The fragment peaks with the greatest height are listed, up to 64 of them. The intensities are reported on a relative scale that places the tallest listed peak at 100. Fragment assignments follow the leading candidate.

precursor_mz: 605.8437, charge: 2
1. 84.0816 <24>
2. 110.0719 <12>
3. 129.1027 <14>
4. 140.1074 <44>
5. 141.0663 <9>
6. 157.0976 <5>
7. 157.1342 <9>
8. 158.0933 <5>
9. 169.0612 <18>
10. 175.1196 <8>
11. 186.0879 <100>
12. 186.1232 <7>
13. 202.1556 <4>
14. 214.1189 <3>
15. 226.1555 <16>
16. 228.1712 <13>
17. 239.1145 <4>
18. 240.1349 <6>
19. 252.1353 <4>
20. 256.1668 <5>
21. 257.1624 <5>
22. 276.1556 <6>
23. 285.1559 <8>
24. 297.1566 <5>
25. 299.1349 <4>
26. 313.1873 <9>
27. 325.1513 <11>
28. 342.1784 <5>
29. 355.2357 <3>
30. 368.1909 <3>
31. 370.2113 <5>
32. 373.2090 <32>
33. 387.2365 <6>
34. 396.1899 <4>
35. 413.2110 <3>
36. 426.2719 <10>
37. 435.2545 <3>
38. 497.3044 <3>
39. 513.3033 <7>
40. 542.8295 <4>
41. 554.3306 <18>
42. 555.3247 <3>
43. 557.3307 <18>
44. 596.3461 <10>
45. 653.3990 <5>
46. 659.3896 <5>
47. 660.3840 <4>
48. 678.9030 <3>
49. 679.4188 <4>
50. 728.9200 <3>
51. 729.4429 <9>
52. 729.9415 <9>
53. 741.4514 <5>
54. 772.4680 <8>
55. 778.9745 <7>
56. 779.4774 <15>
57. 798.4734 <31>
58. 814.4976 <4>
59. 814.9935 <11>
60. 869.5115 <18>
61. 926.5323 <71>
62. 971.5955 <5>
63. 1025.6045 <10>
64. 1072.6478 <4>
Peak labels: 186.0879 b2, 926.5323 y8, 373.2090 y3, 798.4734 y6, 84.0816 imm. K-NH3, 869.5115 y7, 169.0612 b2-NH3, 557.3307 y4, 226.1555 internal PK, 129.1027 internal VG-CO, 325.1513 b4-NH3, 1025.6045 y9, 426.2719 internal GK[+56.0262]K[+56.0262], 313.1873 internal AGK[+56.0262], 285.1559 b3, 186.1232 internal NV-CO, 513.3033 y9^2, 276.1556 y2, 741.4514 y5, 158.0933 a2, 257.1624 a3, 370.2113 internal GAGK[+56.0262], 157.0976 internal VG, 342.1784 b4, 396.1899 b5-NH3, 214.1189 internal NV, 413.2110 b5, 435.2545 y7^2
Ranking:
1. ANVGAGK[+56.0262]K[+56.0262]PKE 90%
Elemental formula: C53H91N15O17 | Mass error: +0.9 ppm | Bonds covered: 8 of 10 | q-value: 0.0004 | Protein's organism: Homo sapiens | Residues whose order the peaks leave open: A1-N2, K10-E11

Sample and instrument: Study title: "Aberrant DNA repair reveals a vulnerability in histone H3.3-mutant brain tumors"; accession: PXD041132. Biological source: Homo sapiens. Sample conditions: strain: U2OS; material: cells (histone gel bands from total extract). The protein sample was treated with trypsin for digestion. Measured on Q Exactive HF (HCD).